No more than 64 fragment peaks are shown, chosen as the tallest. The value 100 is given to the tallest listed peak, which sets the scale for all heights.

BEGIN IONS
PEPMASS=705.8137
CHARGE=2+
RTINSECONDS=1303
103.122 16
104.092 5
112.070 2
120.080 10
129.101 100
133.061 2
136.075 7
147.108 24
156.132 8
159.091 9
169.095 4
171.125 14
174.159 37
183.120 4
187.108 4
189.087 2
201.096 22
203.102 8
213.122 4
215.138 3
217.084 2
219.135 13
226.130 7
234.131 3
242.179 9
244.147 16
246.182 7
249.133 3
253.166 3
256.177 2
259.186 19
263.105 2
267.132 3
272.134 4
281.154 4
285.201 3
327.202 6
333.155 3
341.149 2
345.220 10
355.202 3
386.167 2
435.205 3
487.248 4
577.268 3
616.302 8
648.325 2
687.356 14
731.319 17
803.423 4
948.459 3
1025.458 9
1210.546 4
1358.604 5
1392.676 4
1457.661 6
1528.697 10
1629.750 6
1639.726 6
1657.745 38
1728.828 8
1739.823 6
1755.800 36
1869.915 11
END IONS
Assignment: AEANFFN[Deamidated]EDQPK
Reliability: 65%
Not ruled out: none of these (35%)
Precursor neutral mass: 1409.613 Da
Ion assignments:
mz,ion
487.248,y4
616.302,y5
731.319,y6
1025.458,y8
1210.546,y10
386.167,b4
129.101,y1-H2O
355.202,y3-NH3
120.080,imm. F

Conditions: For digestion, trypsin was used.